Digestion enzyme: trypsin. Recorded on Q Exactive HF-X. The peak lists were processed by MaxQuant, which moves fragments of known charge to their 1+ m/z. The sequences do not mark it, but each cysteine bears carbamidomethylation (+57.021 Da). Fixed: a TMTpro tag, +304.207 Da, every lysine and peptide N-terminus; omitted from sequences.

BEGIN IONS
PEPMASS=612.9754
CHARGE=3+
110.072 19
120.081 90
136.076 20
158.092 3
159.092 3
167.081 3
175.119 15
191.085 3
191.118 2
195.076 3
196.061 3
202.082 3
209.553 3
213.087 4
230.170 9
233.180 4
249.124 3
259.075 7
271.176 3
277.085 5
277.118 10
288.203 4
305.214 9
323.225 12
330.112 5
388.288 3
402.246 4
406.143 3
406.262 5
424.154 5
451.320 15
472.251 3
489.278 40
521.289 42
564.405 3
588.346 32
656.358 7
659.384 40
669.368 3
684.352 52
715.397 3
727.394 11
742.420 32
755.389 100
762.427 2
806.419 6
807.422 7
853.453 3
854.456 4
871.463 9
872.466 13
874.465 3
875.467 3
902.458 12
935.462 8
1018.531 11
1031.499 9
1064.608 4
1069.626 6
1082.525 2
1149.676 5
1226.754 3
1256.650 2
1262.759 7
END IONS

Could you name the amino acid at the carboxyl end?
R = arginine.

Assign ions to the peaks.
* 175.12 = y(1) +R
* 288.20 = y(2) +I
* 402.25 = y(3) +N
* 489.28 = y(4) +S
* 588.35 = y(5) +V
* 659.38 = y(6) +A
* 806.42 = y(7) +M[Oxidation]
* 935.46 = y(8) +E
* 1082.53 = y(9) +F
* 406.26 = b(1) +T
* 521.29 = b(2) +D
* 684.35 = b(3) +Y
* 755.39 = b(4) +A
* 902.46 = b(5) +F
* 1031.50 = b(6) +E
* 158.09 = y(1)-NH3
* 271.18 = y(2)-NH3
* 472.25 = y(4)-NH3
* 742.42 = y(7)-CH4SO
* 871.46 = y(8)-CH4SO
* 1018.53 = y(9)-CH4SO
* 656.36 = a(3)
* 727.39 = a(4)
* 874.47 = a(5)
* 202.08 = int(SN)
* 249.12 = int(FE-CO)
* 259.08 = int(EM[Oxidation]-H2O)
* 277.09 = int(EM[Oxidation])
* 277.12 = int(FE)
* 406.14 = int(FEM[Oxidation]-H2O)
* 424.15 = int(FEM[Oxidation])
* 120.08 = imm F
* 136.08 = imm Y
* 305.21 = cleaved tag
* 875.47 = a(5) M+1

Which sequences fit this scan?
TDYAFEM[Oxidation]AVSNIR - firm

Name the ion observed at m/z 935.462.
That's y(8) at m/z 935.462, in other words the last 8 residues (EMAVSNIR), charge 1+.

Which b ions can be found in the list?
b1, b2, b3, b4, b5 and b6.